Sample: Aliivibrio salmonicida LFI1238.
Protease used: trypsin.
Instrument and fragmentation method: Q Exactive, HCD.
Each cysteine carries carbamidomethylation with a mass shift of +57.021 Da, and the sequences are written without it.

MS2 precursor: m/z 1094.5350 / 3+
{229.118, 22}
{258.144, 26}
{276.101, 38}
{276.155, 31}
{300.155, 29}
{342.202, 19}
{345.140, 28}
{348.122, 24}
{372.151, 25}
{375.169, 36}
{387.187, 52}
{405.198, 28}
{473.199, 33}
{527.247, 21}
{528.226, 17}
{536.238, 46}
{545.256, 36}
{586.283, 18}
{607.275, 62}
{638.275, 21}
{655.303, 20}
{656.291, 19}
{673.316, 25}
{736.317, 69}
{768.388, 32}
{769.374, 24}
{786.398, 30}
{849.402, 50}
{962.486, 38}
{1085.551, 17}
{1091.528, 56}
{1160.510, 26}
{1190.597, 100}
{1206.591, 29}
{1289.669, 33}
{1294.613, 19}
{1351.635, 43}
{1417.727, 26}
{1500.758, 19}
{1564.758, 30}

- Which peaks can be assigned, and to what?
  276.155,y(2)
405.198,y(3)
536.238,y(4)
607.275,y(5)
736.317,y(6)
849.402,y(7)
962.486,y(8)
1091.528,y(9)
1190.597,y(10)
1289.669,y(11)
1417.727,y(12)
1564.758,y(13)
545.256,b(5)
673.316,b(6)
786.398,b(7)
1085.551,b(10)
258.144,y(2)-H2O
387.187,y(3)-H2O
1500.758,y(13)-CH4SO
527.247,b(5)-H2O
528.226,b(5)-NH3
655.303,b(6)-H2O
656.291,b(6)-NH3
768.388,b(7)-H2O
769.374,b(7)-NH3
229.118,internal LD
276.101,internal M(+15.99)Q
300.155,internal LDA
342.202,internal ILD
345.140,internal TNE
348.122,internal AEM(+15.99)
372.151,internal NEQ
375.169,internal VM(+15.99)Q
473.199,internal TNEQ

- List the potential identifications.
  SITNEQILDAVAEM(+15.99)SVM(+15.99)QVVELIEAMEEK
Probability: 99%